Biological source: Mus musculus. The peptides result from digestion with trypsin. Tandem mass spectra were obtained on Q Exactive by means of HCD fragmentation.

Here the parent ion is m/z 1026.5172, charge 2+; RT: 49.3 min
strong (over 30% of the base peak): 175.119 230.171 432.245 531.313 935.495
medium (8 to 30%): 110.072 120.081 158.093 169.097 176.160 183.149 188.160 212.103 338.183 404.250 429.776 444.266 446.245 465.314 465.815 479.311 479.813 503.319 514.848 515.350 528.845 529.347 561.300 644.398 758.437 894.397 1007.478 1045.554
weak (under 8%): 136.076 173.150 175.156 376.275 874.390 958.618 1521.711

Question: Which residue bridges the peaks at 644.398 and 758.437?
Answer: Subtraction gives 114.039, which matches the residue mass of asparagine (N) (114.043).

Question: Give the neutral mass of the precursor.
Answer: 2051.020 Da. Working: subtract the proton mass 1.00728 from the m/z, then multiply by 2.

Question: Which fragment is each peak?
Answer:
- y1, 175.119
- y2, 338.183
- y7, 894.397
- y8, 1007.478
- y13, 1521.711
- b1, 432.245
- b2, 531.313
- b3, 644.398
- b4, 758.437
- b7, 1045.554
- y1-NH3, 158.093
- a1, 404.250
- a2, 503.319
- immonium Y, 136.076
- tag ion, 230.171

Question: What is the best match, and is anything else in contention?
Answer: (tmt)-W(ox)VLNGTELPNSEEYR, probability 0.90

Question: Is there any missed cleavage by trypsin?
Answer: There are none.

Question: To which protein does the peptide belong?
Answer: Titin (Ttn, A2ASS6), residues 34859 to 34873.

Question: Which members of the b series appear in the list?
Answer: b1, b2, b3, b4 and b7.